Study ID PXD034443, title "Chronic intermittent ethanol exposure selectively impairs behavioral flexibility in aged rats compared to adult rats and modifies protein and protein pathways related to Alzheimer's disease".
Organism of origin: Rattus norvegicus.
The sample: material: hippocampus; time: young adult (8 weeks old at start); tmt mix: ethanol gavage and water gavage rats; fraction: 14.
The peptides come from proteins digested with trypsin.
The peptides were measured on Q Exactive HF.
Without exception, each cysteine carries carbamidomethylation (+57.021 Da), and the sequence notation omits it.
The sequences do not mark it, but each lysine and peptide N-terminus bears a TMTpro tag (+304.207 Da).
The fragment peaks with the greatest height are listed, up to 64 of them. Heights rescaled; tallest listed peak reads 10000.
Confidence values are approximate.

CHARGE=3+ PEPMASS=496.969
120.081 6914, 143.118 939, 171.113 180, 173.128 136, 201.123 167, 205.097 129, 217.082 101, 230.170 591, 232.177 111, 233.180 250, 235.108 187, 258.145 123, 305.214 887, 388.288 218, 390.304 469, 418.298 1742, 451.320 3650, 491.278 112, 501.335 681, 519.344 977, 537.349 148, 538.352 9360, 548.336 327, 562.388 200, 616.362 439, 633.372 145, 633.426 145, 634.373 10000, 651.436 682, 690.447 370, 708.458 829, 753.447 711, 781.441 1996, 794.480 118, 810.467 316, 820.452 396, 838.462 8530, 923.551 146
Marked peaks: b_3 (634.373), y_2 (538.352), b_5 (838.462), imm F (120.081), y_1 (451.320), b_4 (781.441), b_1 (418.298), b_2 (519.344), GL-CO internal (143.118), whole tag (305.214), y_4 (708.458), a_4 (753.447), y_3 (651.436), b_2-H2O (501.335), a_1 (390.304), b_3-H2O (616.362), b_5-H2O (820.452), y_4-H2O (690.447), a_5 (810.467), GL internal (171.113), LS internal (201.123), y_3-H2O (633.426), LS-CO internal (173.128), FG internal (205.097), GLS internal (258.145), TD internal (217.082)
Call: LTDFGLSK (confidence 60%); ITDFGLSK (confidence 40%)